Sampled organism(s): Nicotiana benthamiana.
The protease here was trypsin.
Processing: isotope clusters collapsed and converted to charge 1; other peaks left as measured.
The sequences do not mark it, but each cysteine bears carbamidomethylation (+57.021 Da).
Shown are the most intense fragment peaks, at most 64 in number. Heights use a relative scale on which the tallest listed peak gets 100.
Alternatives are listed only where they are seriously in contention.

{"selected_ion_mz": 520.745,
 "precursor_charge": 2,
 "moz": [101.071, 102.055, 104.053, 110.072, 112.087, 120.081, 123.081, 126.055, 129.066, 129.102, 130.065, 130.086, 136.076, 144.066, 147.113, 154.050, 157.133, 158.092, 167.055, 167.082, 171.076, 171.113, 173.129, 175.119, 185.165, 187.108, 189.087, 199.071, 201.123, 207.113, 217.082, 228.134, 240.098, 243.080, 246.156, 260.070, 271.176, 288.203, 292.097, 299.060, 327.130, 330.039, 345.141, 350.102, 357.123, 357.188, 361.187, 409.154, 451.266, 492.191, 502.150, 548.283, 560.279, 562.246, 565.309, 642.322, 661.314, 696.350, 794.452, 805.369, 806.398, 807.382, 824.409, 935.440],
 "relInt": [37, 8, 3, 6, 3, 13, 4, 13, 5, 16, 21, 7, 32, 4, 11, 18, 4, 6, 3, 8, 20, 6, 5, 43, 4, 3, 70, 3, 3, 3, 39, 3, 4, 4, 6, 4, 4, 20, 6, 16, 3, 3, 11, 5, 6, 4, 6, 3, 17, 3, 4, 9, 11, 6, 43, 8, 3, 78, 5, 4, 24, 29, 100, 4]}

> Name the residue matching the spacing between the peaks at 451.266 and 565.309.
For a gap of 114.043, the match is asparagine (N), with residue mass 114.043.

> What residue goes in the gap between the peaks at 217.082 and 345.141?
Peak-to-peak difference 128.059; matches glutamine (Q), residue mass 128.059.

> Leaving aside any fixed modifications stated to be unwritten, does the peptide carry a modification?
None to report.

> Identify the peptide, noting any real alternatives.
SEQMNYLR
ID confidence: 0.99

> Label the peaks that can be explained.
175.119  y1
288.203  y2
451.266  y3
565.309  y4
696.350  y5
824.409  y6
217.082  b2
345.141  b3
158.092  y1-17
271.176  y2-17
548.283  y4-17
807.382  y6-17
935.440  y7-18
199.071  b2-18
327.130  b3-18
189.087  a2
409.154  int MNY
101.071  Q immonium
102.055  E immonium
104.053  M immonium
112.087  R-17 immonium
136.076  Y immonium

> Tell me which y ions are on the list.
y1, y2, y3, y4, y5 and y6.